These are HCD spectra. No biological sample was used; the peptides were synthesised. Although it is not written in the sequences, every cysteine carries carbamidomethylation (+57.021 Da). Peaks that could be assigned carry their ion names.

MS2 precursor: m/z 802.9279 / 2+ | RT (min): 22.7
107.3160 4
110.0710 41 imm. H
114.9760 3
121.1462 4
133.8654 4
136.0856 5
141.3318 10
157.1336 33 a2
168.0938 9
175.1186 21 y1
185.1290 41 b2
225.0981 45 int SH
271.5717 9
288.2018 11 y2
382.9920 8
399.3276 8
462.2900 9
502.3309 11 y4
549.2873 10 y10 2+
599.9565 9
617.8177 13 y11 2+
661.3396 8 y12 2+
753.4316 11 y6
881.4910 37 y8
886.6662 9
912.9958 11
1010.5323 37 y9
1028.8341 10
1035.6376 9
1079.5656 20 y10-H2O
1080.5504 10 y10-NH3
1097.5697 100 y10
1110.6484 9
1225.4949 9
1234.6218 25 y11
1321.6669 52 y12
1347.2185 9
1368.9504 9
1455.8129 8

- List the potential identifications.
  ALVSHSEGANHTLLR (0.99)

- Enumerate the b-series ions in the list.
  b2.

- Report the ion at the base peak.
  The ion y10 accounts for m/z 1097.5697: the last 10 residues (SEGANHTLLR), charge 1+.

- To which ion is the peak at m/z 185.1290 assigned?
  It is b2 at m/z 185.1290: the first 2 residues (AL), charge 1+.